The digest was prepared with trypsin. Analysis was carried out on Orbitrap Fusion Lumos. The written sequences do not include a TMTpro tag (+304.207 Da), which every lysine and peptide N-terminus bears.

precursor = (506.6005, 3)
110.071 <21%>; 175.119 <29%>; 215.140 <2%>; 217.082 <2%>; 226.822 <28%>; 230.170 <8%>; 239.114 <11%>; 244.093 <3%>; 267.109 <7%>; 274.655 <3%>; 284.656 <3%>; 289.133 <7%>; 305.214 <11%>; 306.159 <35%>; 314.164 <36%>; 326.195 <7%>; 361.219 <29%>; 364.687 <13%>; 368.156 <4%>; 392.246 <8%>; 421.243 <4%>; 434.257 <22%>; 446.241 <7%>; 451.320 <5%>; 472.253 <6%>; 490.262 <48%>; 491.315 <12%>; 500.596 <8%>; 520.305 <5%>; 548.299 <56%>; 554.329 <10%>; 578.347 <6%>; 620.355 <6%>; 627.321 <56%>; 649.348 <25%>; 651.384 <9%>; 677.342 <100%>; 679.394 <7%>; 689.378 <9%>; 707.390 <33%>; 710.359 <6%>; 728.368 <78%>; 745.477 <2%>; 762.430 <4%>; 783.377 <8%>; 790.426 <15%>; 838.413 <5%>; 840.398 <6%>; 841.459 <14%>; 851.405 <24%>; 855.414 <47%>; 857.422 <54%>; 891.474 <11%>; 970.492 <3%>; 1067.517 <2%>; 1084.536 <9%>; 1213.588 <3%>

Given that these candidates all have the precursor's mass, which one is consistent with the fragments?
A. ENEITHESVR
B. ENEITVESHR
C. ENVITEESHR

Candidate A: ENEITHESVR. Tally of matched b and y ions: 15 for A, 13 for B and 5 for C.

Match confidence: 0.99
Peak annotations: 677.342 b3, 728.368 y6, 548.299 b2, 627.321 y5, 490.262 y4, 314.164 y5(2+), 361.219 y3, 175.119 y1, 649.348 a3, 434.257 b1, 110.071 imm H, 790.426 b4, 841.459 y7, 364.687 y6(2+), 891.474 b5, 305.214 intact tag, 239.114 int. TH, 1084.536 y9, 500.596 prec-H2O(3+), 267.109 int. HE, 472.253 y4-H2O, 710.359 y6-H2O, 520.305 a2, 368.156 int. THE, 762.430 a4, 970.492 y8, 244.093 int. NE, 215.140 int. IT, 217.082 int. ES, 1067.517 y9-NH3